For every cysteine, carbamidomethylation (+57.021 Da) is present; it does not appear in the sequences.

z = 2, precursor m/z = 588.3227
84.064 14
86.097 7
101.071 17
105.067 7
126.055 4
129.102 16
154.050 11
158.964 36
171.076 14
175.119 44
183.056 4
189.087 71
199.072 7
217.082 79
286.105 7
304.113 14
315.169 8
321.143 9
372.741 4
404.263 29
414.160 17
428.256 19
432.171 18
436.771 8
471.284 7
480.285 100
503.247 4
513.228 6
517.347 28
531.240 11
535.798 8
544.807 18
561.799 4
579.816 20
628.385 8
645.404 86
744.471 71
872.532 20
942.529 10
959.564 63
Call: SESQVQLTKR
Confidence: very strong, 99%
Calculated mass: 1174.6306 Da
Precursor mass error: +0.2 ppm
Cleavages seen: 8 of 9
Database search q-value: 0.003
Termini: one end was not made by the enzyme
Annotation: Imm-L/I (86.10); Imm-Q (101.07); y(1)+ (175.12); a(2)+ (189.09); b(2)-H2O+ (199.07); b(2)+ (217.08); b(3)-H2O+ (286.11); b(3)+ (304.11); SQV internal (315.17); y(6)++ (372.74); y(3)+ (404.26); b(4)-H2O+ (414.16); y(7)-NH3++ (428.26); b(4)+ (432.17); y(7)++ (436.77); y(8)-H2O++ (471.28); y(8)++ (480.29); a(5)+ (503.25); b(5)-H2O+ (513.23); y(4)+ (517.35); b(5)+ (531.24); y(9)-H2O++ (535.80); y(9)++ (544.81); p-NH3++ (579.82); y(5)-NH3+ (628.39); y(5)+ (645.40); y(6)+ (744.47); y(7)+ (872.53); y(8)-NH3+ (942.53); y(8)+ (959.56)

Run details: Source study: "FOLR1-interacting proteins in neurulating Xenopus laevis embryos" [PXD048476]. Taxonomy: Xenopus laevis. Protein cleavage by trypsin. What were the spectra measured on? Q Exactive.